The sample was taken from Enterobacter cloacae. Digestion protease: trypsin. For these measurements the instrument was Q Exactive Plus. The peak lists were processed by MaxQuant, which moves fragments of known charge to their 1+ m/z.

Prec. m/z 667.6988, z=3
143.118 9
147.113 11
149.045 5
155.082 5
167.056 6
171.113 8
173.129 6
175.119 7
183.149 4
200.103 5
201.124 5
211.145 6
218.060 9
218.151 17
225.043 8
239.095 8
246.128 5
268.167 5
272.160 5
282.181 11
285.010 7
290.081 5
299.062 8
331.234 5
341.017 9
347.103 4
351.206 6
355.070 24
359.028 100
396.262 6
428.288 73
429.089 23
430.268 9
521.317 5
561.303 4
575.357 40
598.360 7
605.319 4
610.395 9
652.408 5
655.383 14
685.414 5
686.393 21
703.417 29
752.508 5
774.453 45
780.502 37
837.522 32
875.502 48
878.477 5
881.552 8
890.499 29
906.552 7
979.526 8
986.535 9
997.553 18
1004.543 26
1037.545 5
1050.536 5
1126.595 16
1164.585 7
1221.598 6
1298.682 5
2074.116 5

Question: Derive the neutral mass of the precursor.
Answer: 2000.075 Da, i.e. (m/z − 1.00728) × 3.

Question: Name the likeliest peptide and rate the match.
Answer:
  KPGLTLGIGC[Carbamidomethyl]ETAQFPLAK, probability 99%

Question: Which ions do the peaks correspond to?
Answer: {"internal GL-CO": 143.118, "y1": 147.113, "internal PG": 155.082, "internal GL": 171.113, "internal PL-CO": 183.149, "internal AQ": 200.103, "y2-NH3": 201.124, "internal PL": 211.145, "internal GC[Carbamidomethyl]": 218.060, "y2": 218.151, "internal PGL": 268.167, "internal GLT": 272.160, "internal PLA": 282.181, "internal C[Carbamidomethyl]E": 290.081, "y3": 331.234, "internal GC[Carbamidomethyl]E": 347.103, "b4": 396.262, "y4": 428.288, "y5": 575.357, "b12-H2O 2+": 605.319, "b6": 610.395, "y6-NH3": 686.393, "y6": 703.417, "a8": 752.508, "y7": 774.453, "b8": 780.502, "b9": 837.522, "y8": 875.502, "y9-H2O": 986.535, "b10": 997.553, "y9": 1004.543, "b11": 1126.595, "y10": 1164.585, "y11": 1221.598, "b13": 1298.682}

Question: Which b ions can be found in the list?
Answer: b4, b6, b8, b9, b10, b11 and b13.

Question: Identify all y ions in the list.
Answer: y1, y2, y3, y4, y5, y6, y7, y8, y9, y10 and y11.